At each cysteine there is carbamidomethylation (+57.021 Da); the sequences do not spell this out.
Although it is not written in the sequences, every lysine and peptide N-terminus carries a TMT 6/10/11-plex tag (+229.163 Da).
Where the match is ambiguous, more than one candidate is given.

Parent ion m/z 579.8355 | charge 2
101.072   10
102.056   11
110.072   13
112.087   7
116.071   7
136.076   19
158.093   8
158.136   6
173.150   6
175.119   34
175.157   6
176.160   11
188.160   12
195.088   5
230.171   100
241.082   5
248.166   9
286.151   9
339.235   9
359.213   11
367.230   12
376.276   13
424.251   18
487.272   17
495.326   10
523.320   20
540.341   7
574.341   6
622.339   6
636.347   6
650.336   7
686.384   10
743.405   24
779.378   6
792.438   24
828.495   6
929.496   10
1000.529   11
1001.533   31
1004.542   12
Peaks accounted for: y1 175.119 | y5 636.347 | y7 792.438 | b1 367.230 | b2 424.251 | b3 523.320 | b4 686.384 | b5 743.405 | y1-NH3 158.093 | y2-NH3 286.151 | a1 339.235 | a3 495.326 | Q immonium 101.072 | H immonium 110.072 | R-NH3 immonium 112.087 | Y immonium 136.076 | intact tag 230.171
Potential peptides:
1. HGVYGLQR: 0.99
Intensity explained: 60%
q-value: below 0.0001
Neutral mass: 1157.656 Da
Stretches of unproven order: L6-Q7

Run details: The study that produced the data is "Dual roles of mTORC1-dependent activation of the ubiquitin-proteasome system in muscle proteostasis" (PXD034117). Taxonomy: Mus musculus. Recorded for this sample: material: skeletal muscle. Digestion was done with trypsin. The measurements were made on Q Exactive HF.